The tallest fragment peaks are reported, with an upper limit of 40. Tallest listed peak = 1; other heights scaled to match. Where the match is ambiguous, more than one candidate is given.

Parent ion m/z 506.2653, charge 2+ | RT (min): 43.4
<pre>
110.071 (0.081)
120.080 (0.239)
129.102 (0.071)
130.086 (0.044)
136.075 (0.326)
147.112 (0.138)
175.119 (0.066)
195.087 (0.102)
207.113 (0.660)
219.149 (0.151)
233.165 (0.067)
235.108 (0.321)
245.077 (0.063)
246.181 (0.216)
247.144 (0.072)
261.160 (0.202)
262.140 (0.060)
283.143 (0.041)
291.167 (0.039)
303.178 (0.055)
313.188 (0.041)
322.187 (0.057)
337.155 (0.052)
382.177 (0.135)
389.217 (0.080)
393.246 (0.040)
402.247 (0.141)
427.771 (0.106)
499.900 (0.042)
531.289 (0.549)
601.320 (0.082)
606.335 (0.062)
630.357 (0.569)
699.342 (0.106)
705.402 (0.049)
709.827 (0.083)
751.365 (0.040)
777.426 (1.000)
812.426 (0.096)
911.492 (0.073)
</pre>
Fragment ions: 120.080 is F immonium, 136.075 is Y immonium, 175.119 is y1, 207.113 is a2, 219.149 is int. FV-CO, 235.108 is b2, 247.144 is int. FV, 303.178 is y2, 382.177 is b3, 389.217 is y6²⁺, 402.247 is y3, 531.289 is y4, 630.357 is y5, 777.426 is y6
ID: AYFVEVQR
Conf.: 0.99
Elemental formula: C47H70N12O13
Calculated mass: 1010.5185 Da
Mass error: -2.5 ppm
Intensity explained: 68%
Backbone bonds with an ion: 6 of 7
Order not fixed by the main ion series: A1-Y2
Likely also present: GHVNVVVIGHVDSGK, 3+, precursor 506.28. Ions: 147.112 is y1, 195.087 is b2, 291.167 is y3, 606.335 is b6, 699.342 is y7, 705.402 is b7, 812.426 is y8, 911.492 is y9

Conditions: The study's record names Yarrowia lipolytica and Rhodotorula toruloides. The proteins underwent trypsin digestion. Fragmentation by HCD.